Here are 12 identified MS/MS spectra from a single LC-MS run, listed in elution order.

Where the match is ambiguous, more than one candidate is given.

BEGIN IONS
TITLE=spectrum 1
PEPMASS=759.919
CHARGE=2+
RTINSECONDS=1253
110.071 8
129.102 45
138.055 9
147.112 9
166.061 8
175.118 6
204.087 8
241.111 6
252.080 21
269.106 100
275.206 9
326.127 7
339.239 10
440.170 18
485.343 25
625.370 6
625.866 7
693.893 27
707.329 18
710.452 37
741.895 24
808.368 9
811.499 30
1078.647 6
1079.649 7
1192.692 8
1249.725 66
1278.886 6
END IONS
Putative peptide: MHGGGPAVTPGAPLKK selected as M+1
Estimated confidence: secure
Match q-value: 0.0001
Measured neutral mass: 1517.823 Da (M+1 peak)
Fragment assignments:
ion	m/z
H immonium	110.071
y1-H2O	129.102
y1	147.112
a2	241.111
b2	269.106
y2	275.206
b3	326.127
internal-PLK	339.239
b5	440.170
y4	485.343
y14^2	625.370
y14^2 isotope	625.866
y15^2	693.893
b8	707.329
y7	710.452
b9	808.368
y8	811.499
y11	1078.647
y11 isotope	1079.649
y13	1192.692
y14	1249.725

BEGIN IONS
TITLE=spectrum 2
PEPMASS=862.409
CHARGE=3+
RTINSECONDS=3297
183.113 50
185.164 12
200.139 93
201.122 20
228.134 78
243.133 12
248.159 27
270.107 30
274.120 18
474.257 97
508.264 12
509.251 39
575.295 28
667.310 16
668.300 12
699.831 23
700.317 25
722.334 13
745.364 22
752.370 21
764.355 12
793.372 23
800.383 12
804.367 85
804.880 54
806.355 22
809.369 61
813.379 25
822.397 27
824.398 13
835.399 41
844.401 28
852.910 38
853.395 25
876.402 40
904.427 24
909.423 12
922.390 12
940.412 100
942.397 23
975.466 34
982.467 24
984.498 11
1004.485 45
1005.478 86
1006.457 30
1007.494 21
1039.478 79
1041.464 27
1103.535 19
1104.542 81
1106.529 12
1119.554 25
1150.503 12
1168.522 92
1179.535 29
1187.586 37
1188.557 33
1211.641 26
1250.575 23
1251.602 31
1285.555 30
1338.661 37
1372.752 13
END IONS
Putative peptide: QVMEEKLNDTNIEVMSM[+15.9949]TPETK selected as M+2
Estimated confidence: probable
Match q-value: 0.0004
Protein: Proteasome subunit alpha type (100114609, A0A7M7QGY6)
Residues: 204-225
Organism: Nasonia vitripennis
Measured neutral mass: 2584.205 Da (M+2 peak)
Fragment assignments:
ion	m/z
a2	200.139
b2	228.134
internal-IE	243.133
y2	248.159
y4	474.257
y5	575.295
b12-NH3^2	699.831
y6	722.334
b6	745.364
b13-NH3^2	764.355
y14^2	806.355
y7	809.369
b14^2	822.397
y8-H2O	922.390
y8	940.412
y17-NH3^2	975.466
y9	1039.478
y10-H2O	1150.503
y10	1168.522
b10	1188.557
b11-NH3	1285.555

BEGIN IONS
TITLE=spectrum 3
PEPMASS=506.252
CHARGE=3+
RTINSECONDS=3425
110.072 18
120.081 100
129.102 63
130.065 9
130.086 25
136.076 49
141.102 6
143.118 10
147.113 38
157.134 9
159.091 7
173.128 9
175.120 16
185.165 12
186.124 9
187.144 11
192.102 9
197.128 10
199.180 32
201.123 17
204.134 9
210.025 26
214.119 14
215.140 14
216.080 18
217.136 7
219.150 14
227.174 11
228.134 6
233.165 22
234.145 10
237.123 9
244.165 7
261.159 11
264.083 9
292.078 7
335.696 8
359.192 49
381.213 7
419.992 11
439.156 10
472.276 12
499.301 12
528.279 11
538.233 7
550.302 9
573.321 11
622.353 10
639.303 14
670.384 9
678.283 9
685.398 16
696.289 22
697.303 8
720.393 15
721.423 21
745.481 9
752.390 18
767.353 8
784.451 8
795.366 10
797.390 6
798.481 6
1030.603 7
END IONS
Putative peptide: DGHEVTGVFTIPDK selected as M+2
Estimated confidence: probable
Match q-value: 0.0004
Protein: 10-formyltetrahydrofolate dehydrogenase (100119020, A0A7M7G7T3)
Residues: 25-38
Organism: Nasonia vitripennis
Measured neutral mass: 1515.734 Da (M+2 peak)
Fragment assignments:
ion	m/z
H immonium	110.072
F immonium	120.081
y1-H2O	129.102
y1-NH3	130.086
y1	147.113
y3	359.192
b4	439.156
y4	472.276
b5	538.233
y5	573.321
b7-H2O	678.283
b7	696.289
y6	720.393
b8	795.366

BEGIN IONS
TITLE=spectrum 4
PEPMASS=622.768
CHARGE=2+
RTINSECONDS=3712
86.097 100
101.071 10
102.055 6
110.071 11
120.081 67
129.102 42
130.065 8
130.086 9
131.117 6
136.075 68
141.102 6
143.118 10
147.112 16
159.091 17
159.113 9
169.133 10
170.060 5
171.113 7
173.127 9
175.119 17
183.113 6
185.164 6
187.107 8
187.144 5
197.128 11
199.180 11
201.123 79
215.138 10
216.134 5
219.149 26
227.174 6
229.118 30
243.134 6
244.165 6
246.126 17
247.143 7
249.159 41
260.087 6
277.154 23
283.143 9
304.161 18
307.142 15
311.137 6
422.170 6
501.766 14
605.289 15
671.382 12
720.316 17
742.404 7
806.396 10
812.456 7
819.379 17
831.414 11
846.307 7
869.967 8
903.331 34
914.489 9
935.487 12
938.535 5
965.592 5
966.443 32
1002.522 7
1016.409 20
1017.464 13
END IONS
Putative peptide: DILGM[+31.9898]NFDC[+57.0215]K
Estimated confidence: probable
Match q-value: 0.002
Measured neutral mass: 1243.521 Da
Fragment assignments:
ion	m/z
L/I immonium	86.097
F immonium	120.081
y1-H2O	129.102
y1-NH3	130.086
y1	147.112
a2	201.123
b2	229.118
y2	307.142
y3	422.170
y6	846.307
y7	903.331
y8	1016.409

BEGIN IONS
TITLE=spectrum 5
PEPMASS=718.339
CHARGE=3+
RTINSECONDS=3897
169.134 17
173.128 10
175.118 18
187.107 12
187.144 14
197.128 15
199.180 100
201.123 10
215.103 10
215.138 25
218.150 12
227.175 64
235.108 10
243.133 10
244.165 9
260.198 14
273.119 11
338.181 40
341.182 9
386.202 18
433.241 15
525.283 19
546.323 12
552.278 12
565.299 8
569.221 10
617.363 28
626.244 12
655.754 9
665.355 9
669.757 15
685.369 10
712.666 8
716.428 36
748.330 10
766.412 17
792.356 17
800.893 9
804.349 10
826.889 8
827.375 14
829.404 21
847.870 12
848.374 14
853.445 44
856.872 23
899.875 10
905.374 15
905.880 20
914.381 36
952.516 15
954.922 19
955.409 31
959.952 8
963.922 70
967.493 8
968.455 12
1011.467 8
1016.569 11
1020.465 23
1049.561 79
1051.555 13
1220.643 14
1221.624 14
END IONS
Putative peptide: LLVDEANNDDNSVVALSQAK plus a calcium ion in place of two protons (+37.947 Da), site not determined
Estimated confidence: probable
Protein: vesicle-fusing ATPase (A0A7M7G6V3)
Residues: 24-43
Organism: Nasonia vitripennis
Measured neutral mass: 2151.995 Da
Fragment assignments:
ion	m/z
internal-SV	187.107
a2	199.180
y2-NH3	201.123
internal-VD	215.103
y2	218.150
b2	227.175
y4	433.241
y5	546.323
y6	617.363
p-NH3^3	712.666
y7	716.428
y15^2	792.356
y16-H2O^2	847.870
y16-H2O^2 isotope	848.374
y16^2	856.872
y17-H2O^2	905.374
y17-NH3^2	905.880
y17^2	914.381
y18-H2O^2	954.922
y18-NH3^2	955.409
y18^2	963.922
y19-H2O^2	1011.467
y10	1016.569
y19^2	1020.465

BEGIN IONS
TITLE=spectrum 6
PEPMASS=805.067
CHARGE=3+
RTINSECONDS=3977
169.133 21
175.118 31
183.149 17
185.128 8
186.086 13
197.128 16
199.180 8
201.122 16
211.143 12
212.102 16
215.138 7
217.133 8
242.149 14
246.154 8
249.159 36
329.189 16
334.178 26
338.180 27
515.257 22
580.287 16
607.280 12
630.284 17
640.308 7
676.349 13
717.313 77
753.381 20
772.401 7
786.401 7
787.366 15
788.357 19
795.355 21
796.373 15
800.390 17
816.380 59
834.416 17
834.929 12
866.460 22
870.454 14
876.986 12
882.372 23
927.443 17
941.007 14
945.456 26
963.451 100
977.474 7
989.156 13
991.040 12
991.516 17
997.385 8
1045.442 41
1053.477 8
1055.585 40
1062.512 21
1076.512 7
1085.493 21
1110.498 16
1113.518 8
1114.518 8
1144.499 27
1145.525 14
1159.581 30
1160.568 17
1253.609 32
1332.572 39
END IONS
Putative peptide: IKGGSYFIGTNDPVFVSDGEGPR selected as M+1
Estimated confidence: secure
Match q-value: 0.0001
Protein: Sulfatase-modifying factor enzyme-like domain-containing protein (A0A7M7G2P8)
Residues: 141-163
Organism: Nasonia vitripennis
Measured neutral mass: 2412.179 Da (M+1 peak)
Fragment assignments:
ion	m/z
y1	175.118
y3	329.189
y5	515.257
y11^2	580.287
y6	630.284
y7	717.313
b7	753.381
y8	816.380
b8	866.460
y9-H2O	945.456
y9	963.451
y10	1062.512
y11	1159.581
b12	1253.609

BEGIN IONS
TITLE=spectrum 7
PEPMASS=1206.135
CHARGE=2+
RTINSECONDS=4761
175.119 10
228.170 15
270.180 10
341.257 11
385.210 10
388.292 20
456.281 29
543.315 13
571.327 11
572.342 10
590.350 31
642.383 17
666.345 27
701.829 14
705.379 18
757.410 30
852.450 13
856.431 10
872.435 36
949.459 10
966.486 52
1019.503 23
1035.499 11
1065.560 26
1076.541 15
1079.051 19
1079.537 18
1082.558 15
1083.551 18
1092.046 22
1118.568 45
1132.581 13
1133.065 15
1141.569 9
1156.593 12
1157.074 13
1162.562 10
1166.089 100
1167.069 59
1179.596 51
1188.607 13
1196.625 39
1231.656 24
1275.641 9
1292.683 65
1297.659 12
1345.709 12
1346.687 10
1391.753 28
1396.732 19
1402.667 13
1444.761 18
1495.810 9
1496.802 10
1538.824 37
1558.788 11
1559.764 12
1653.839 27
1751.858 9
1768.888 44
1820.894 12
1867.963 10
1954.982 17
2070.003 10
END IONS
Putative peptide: VKLDSVDDFVLNVNFDSDKLK selected as M+1
Estimated confidence: secure
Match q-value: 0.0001
Protein: Apolipophorins (100120378, A0A7M7G5E8)
Residues: 1931-1951
Organism: Nasonia vitripennis
Measured neutral mass: 2410.255 Da (M+1 peak)
Fragment assignments:
ion	m/z
b2	228.170
b3	341.257
y3	388.292
b4	456.281
b5	543.315
y5-H2O	572.342
y5	590.350
b6	642.383
y6	705.379
b7	757.410
y7	852.450
b8	872.435
y8-NH3	949.459
y8	966.486
b9	1019.503
y18^2	1035.499
y9	1065.560
y19-NH3^2	1083.551
y19^2	1092.046
b10	1118.568
b20^2	1132.581
y10-NH3	1162.562
y10	1179.596
p-H2O^2	1196.625
b11	1231.656
y11-NH3	1275.641
y11	1292.683
b12	1345.709
y12	1391.753
b13	1444.761
y13	1538.824
b14	1558.788
y14	1653.839
y15-NH3	1751.858
y15	1768.888
b16	1820.894
y16	1867.963
y17	1954.982
y18	2070.003

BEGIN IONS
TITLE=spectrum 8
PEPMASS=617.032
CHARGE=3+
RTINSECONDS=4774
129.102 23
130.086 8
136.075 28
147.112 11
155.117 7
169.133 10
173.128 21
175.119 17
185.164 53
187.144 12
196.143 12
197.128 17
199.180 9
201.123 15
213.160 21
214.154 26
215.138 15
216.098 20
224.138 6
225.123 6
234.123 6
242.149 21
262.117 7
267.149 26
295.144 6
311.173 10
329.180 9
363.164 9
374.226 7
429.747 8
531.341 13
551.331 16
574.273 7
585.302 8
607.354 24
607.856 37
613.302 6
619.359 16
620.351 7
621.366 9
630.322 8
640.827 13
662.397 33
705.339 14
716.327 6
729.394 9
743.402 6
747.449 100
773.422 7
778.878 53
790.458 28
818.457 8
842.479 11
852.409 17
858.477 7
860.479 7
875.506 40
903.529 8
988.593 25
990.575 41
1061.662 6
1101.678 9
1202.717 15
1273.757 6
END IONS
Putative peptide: VLTNFATLIQPVTFRK selected as M+1
Estimated confidence: secure
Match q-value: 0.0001
Measured neutral mass: 1848.074 Da (M+1 peak)
Fragment assignments:
ion	m/z
y1-H2O	129.102
y1-NH3	130.086
y1	147.112
a2	185.164
b2	213.160
internal-LTN-H2O	311.173
internal-LTN	329.180
internal-TNF	363.164
y6^2	374.226
y7-NH3^2	429.747
y4	551.331
b7-H2O	729.394
y6	747.449
y14^2	818.457
b8-H2O	842.479
y7-NH3	858.477
b8	860.479
y7	875.506
y8	988.593
y9	1101.678
y10	1202.717
y11	1273.757

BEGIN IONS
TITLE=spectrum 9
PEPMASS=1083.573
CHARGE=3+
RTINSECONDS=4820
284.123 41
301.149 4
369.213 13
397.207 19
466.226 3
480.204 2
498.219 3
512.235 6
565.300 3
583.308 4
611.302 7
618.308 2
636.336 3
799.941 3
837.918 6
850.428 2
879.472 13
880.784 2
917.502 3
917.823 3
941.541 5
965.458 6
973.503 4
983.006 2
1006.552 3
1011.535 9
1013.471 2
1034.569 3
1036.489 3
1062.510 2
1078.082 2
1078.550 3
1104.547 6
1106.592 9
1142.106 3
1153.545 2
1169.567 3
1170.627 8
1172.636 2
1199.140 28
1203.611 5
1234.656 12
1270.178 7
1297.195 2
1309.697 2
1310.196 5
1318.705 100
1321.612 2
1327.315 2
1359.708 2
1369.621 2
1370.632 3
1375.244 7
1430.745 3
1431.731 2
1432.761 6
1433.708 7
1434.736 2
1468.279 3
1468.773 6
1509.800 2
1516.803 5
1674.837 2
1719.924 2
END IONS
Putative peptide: DVPADLPAAGGAGSGEGLIGGAININTPSRPVFR selected as M+2
Estimated confidence: probable
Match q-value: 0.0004
Protein: RNA helicase (A0A7M7GA21)
Residues: 79-112
Organism: Nasonia vitripennis
Measured neutral mass: 3247.697 Da (M+2 peak)
Fragment assignments:
ion	m/z
internal-PAD	284.123
internal-PADL	397.207
b5-H2O	480.204
b5	498.219
internal-PADLPA	565.300
a6	583.308
b6	611.302
y15^2	799.941
b9	850.428
y18^2	941.541
y32^3	1011.535
y20^2	1034.569
y21^2	1078.082
y22^2	1106.592
y23^2	1142.106
y24^2	1170.627
y25^2	1199.140
y26^2	1234.656
y27^2	1270.178
y28-H2O^2	1309.697
y28-NH3^2	1310.196
y28^2	1318.705
y29^2	1375.244
y30^2	1432.761
y31^2	1468.279
y31^2 isotope	1468.773
y32^2	1516.803

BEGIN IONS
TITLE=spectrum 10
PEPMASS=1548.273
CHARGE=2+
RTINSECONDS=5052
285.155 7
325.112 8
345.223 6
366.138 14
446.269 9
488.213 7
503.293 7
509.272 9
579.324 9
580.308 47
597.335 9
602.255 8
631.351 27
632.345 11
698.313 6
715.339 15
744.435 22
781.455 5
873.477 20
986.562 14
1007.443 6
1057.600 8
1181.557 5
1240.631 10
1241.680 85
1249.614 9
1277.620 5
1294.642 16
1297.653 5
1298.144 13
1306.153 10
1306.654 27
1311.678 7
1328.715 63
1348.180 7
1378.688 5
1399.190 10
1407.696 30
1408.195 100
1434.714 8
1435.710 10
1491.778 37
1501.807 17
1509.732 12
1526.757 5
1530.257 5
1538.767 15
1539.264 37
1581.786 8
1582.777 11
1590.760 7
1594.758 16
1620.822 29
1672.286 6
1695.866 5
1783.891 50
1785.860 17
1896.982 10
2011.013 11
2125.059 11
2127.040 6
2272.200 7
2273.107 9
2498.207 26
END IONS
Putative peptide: QLLGNAPEFNNIYEYSPSALELGQTAVR selected as M+1
Estimated confidence: secure
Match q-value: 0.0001
Measured neutral mass: 3094.531 Da (M+1 peak)
Fragment assignments:
ion	m/z
internal-LGN	285.155
y3	345.223
y4	446.269
internal-PEFN	488.213
b5-NH3	509.272
b6-H2O	579.324
b6-NH3	580.308
b6	597.335
internal-PEFNN	602.255
y6	631.351
internal-PEFNNI	715.339
y7	744.435
y8	873.477
y9	986.562
y10	1057.600
b11-NH3	1181.557
y12	1241.680
y22^2	1249.614
b12-NH3	1294.642
b12	1311.678
y13	1328.715
y14	1491.778
p-H2O^2	1538.767
p-NH3^2	1539.264
y15	1620.822
y16	1783.891
y17	1896.982
y18	2011.013
y19	2125.059
y22	2498.207

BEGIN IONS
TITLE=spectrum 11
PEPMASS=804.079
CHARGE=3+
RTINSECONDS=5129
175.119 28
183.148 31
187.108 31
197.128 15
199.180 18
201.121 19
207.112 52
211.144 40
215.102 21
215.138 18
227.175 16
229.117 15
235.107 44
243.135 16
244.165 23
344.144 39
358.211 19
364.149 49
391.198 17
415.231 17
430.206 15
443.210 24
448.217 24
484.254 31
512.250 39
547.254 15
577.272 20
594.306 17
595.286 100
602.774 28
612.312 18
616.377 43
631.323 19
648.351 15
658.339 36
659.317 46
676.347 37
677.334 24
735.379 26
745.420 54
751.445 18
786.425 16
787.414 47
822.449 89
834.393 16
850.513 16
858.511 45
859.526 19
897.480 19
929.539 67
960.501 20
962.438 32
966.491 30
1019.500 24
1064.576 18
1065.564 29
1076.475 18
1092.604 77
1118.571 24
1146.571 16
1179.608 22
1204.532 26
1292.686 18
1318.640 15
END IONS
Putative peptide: AVSEHYFQNQLYALESLLQR selected as M+1
Estimated confidence: secure
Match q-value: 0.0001
Protein: Peptidase M13 N-terminal domain-containing protein (A0A7M7QV88)
Residues: 465-484
Organism: Nasonia vitripennis
Measured neutral mass: 2409.215 Da (M+1 peak)
Fragment assignments:
ion	m/z
y1	175.119
internal-QNQL	484.254
b10^2	602.774
y5	616.377
b11^2	659.317
y6	745.420
y7	858.511
y8	929.539
b8	962.438
b9	1076.475
y9	1092.604
b10	1204.532

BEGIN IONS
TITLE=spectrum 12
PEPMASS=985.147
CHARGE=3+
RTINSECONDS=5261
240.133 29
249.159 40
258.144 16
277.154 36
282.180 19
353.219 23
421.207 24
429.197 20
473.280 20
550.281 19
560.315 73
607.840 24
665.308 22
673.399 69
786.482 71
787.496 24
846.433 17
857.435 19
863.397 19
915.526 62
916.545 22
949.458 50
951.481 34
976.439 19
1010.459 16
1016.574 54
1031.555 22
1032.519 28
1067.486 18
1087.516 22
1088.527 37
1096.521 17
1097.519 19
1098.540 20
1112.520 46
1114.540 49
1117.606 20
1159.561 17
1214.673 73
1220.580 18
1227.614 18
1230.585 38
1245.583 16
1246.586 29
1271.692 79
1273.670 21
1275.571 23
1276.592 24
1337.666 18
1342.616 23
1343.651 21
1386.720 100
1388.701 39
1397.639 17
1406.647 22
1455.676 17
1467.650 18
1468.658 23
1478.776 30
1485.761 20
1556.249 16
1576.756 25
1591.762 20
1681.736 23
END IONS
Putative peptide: EKYPWSEFAEEAVDGPTTELLSNLAR selected as M+1
Estimated confidence: secure
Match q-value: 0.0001
Measured neutral mass: 2952.419 Da (M+1 peak)
Fragment assignments:
ion	m/z
b2-H2O	240.133
b2	258.144
b3	421.207
internal-EEAV	429.197
y4	473.280
y5	560.315
y11^2	607.840
y6	673.399
y7	786.482
y8	915.526
b18-H2O^2	1010.459
y9	1016.574
b8	1067.486
y11	1214.673
y12	1271.692
y13	1386.720
b12	1467.650
b12 isotope	1468.658
b14	1681.736

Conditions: organism=Nasonia vitripennis. Digest: trypsin. Data acquired on Q Exactive HF.